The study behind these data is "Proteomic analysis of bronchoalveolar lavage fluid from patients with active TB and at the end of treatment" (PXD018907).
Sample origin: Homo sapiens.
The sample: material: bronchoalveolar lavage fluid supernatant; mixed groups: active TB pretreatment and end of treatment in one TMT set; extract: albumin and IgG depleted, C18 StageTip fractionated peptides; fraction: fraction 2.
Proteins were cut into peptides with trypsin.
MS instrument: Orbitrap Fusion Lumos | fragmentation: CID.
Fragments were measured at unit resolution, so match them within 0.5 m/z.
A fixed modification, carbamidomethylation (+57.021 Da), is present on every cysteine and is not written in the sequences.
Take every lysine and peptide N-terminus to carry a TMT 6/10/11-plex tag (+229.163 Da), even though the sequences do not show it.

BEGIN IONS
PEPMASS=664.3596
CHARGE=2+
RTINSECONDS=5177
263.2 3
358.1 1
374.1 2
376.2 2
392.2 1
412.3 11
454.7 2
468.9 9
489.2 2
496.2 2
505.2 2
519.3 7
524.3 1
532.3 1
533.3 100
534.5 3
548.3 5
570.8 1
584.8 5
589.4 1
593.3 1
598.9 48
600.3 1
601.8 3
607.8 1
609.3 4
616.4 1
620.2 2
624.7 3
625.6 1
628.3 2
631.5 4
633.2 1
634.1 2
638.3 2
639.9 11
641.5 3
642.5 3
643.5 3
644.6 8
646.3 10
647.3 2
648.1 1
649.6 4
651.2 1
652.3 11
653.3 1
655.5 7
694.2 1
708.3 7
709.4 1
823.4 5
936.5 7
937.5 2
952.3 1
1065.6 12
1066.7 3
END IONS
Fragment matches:
263.2	y2
392.2	y3
412.3	b5(2+)
468.9	b6(2+)
505.2	y4
533.3	b7(2+)
598.9	b8(2+)
609.3	b3
655.5	parent-H2O(2+)
708.3	b4
709.4	b4+i
823.4	b5
936.5	b6
937.5	b6+i
1065.6	b7
1066.7	b7+i
Peptide candidates:
- EHIVDLEML, probability 0.99
Modifications: only the fixed ones; Molecular formula: C56[13C]4H99N12[15N]O18S; Theoretical neutral mass: 1326.7056 Da; Precursor neutral mass: 1326.705 Da; Stretches of unproven order: E1-I3